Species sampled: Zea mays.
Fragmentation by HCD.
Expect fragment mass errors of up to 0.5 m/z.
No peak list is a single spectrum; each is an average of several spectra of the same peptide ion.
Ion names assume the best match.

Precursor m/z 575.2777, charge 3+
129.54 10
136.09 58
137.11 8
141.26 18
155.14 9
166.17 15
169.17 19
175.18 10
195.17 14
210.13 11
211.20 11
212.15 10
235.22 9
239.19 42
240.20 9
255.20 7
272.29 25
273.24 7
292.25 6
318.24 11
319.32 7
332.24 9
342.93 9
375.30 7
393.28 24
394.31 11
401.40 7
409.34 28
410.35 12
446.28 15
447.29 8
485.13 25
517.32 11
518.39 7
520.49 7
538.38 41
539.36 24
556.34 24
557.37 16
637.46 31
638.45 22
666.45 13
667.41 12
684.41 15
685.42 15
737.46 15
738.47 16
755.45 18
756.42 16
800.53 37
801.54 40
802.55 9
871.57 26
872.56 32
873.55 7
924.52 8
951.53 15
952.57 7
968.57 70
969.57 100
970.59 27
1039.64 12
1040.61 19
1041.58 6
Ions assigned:
y1 +R: 175.18
y2 +P: 272.29
y3 +H: 409.34
y4 +E: 538.38
y5 +V: 637.46
y6 +Y: 800.53
y7 +A: 871.57
y8 +P: 968.57
y9 +A: 1039.64
y11^2+ +YQ(+0.98): 666.45
b2 +HT: 239.19
b4 +PG: 393.28
b5 +Y: 556.34
b6 +Q(+0.98): 685.42
b9 +APA: 924.52
y2-NH3: 255.20
y8-NH3: 951.53
b3-H2O: 318.24
b4-H2O: 375.30
b7-H2O: 738.47
a2: 211.20
y8^2+ or b13^3+: 485.13
Imm-Y: 136.09
y8-NH3 iso1: 952.57
Putative IDs:
1) HTPGYQ(+0.98)APAYVEHPR 99%
Mods: deamidation on Q6 | Calculated monoisotopic mass: 1722.8114 Da | Intensity explained: 47% | Bonds covered: 12 of 14